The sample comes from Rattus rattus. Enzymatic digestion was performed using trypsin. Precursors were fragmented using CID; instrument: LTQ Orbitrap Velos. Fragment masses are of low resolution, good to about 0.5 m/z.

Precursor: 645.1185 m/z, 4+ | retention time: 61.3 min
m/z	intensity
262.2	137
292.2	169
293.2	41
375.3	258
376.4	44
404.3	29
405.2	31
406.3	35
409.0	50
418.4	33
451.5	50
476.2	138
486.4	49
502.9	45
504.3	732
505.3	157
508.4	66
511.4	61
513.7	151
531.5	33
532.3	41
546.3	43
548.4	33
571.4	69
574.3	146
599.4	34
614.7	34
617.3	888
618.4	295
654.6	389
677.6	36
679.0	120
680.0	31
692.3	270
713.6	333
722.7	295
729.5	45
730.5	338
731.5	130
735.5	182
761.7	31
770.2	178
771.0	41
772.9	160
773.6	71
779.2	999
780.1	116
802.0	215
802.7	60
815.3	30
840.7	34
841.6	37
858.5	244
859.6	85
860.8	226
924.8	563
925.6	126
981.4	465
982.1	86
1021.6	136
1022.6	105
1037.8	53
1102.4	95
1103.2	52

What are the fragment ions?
{"262.2": "y2", "375.3": "y3", "504.3": "y4", "617.3": "y5", "730.5": "y6", "858.5": "y7", "1021.6": "y8", "511.4": "y8++", "418.4": "b1", "531.5": "b2", "571.4": "b7++", "679.0": "b9++", "722.7": "b10++", "779.2": "b11++", "860.8": "b12++", "924.8": "b13++", "981.4": "b14++", "1037.8": "b15++", "1102.4": "b16++", "486.4": "y4-H2O", "599.4": "y5-H2O", "841.6": "y7-NH3", "713.6": "b10-H2O++", "770.2": "b11-H2O++", "376.4": "y3 M+1", "505.3": "y4 M+1", "618.4": "y5 M+1", "731.5": "y6 M+1", "859.6": "y7 M+1", "1022.6": "y8 M+1"}

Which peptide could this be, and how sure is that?
[+304.2054]-LLERPLDSQSIYQLIEISR - confident, 99%